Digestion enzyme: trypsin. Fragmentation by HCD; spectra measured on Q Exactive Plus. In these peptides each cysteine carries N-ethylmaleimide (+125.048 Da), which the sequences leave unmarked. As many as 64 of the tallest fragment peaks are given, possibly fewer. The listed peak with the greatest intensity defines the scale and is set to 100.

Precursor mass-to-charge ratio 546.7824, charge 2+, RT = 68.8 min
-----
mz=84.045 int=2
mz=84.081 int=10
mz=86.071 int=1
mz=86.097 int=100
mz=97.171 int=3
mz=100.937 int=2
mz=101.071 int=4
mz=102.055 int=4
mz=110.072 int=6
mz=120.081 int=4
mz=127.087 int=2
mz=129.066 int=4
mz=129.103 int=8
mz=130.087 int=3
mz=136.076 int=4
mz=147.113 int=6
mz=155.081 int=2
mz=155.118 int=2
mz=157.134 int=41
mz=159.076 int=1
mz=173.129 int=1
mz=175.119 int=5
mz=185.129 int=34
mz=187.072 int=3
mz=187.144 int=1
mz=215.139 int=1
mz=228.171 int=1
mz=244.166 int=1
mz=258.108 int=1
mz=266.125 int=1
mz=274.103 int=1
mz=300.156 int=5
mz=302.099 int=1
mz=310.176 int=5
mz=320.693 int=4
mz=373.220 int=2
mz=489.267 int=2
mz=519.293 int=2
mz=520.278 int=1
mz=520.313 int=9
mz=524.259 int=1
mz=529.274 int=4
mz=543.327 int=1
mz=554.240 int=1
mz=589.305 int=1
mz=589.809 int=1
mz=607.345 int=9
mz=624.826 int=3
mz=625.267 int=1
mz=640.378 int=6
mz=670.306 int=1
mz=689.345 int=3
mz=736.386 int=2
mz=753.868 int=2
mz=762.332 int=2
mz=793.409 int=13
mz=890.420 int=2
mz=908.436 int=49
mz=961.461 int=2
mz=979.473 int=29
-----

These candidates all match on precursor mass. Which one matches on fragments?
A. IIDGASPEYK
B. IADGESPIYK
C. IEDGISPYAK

B, which is IADGESPIYK. Series b and y, matched ions: 3 for A, 11 for B and 2 for C.

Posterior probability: 0.99
Ion assignments:
- imm. L/I, 86.097
- y8, 908.436
- a2, 157.134
- b2, 185.129
- y9, 979.473
- y7, 793.409
- imm. K-NH3, 84.081
- y4, 520.313
- y5, 607.345
- y1-H2O, 129.103
- y1, 147.113
- y2, 310.176
- b3, 300.156
- imm. E, 102.055
- imm. Y, 136.076
- y1-NH3, 130.087
- int. AD, 187.072
- y6, 736.386
- imm. E-H2O, 84.045
- y9-H2O, 961.461
- y8-H2O, 890.420
- int. AD-CO, 159.076
- b7, 670.306
- int. DGE, 302.099
- int. GES, 274.103